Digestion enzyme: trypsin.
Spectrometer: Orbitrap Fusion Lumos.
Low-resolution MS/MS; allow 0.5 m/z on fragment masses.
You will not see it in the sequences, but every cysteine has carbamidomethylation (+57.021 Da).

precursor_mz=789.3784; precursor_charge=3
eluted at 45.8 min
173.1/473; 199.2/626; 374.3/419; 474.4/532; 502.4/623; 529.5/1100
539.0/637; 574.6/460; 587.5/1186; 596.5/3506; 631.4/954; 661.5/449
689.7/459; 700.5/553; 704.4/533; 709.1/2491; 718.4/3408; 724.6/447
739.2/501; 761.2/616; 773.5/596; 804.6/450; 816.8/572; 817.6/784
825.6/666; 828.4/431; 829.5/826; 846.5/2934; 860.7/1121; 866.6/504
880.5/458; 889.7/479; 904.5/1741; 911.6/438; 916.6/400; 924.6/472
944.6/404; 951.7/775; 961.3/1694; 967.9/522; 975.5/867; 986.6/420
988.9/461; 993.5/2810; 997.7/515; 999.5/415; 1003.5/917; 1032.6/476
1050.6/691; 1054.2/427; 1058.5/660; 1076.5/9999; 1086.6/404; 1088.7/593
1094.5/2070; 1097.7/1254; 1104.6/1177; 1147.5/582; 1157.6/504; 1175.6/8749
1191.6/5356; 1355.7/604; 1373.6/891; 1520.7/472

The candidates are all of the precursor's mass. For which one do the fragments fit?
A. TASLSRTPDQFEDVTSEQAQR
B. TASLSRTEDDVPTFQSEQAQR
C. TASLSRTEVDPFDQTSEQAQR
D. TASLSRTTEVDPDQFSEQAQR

The answer is B.

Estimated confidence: 99%
Peak annotations: b10 1076.5, b11 1175.6, y10 1191.6, y10^2+ 596.5, y6 718.4, y7 or b8 846.5, y8 993.5, y9 1094.5, y19^2+ 1097.7, y10-H2O^2+ 587.5, y5 631.4, b13 1373.6, y8-H2O 975.5, b8-NH3 or y7-NH3 829.5, y14^2+ 825.6, b10-H2O 1058.5, y4 502.4, b13-H2O 1355.7, y17^2+ 997.7, b11-H2O 1157.6, b19^2+ 1032.6, b2 173.1, y18^2+ 1054.2, y3 374.3